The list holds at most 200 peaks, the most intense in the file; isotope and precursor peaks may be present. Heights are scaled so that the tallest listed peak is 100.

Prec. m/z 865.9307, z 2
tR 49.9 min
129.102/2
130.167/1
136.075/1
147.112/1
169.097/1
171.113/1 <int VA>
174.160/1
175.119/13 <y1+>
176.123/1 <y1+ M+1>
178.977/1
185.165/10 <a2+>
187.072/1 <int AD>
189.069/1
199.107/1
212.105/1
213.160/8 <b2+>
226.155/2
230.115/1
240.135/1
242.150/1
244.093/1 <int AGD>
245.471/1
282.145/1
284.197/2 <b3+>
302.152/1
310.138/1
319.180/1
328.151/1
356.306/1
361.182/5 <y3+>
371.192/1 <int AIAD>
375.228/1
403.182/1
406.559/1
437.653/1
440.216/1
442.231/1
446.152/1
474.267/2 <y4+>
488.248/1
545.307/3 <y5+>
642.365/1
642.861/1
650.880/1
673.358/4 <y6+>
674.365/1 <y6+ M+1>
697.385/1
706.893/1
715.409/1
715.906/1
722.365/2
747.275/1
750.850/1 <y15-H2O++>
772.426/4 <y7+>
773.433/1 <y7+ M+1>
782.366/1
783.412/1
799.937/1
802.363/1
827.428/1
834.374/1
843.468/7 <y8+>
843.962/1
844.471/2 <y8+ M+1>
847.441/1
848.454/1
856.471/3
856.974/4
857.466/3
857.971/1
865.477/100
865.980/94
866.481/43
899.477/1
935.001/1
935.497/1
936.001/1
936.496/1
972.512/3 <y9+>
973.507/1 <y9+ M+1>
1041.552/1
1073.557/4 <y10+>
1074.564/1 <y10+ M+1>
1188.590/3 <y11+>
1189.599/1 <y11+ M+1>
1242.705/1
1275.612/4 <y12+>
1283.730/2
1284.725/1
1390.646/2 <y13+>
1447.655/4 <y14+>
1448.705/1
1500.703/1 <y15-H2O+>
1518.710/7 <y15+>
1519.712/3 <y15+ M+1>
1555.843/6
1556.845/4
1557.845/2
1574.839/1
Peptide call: LVAGDSDTEAVQAIADR
Probability: 99%
Mods: none; Molecular formula: C71H119N21O29; Calculated mass: 1729.8483 Da; Backbone bonds with an ion: 14 of 16; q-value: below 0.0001; Protein: Cytochrome c-type biogenesis protein (Pden_3978, A1B950); Observed mass: 1729.847 Da

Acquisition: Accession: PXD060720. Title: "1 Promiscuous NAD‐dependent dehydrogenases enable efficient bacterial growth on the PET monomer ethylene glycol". The sample is from Paracoccus denitrificans SD1. Sample details: material: cells. Proteolysis was carried out with trypsin. Mass spectrometer: Orbitrap Exploris 480. Fragmentation method: HCD.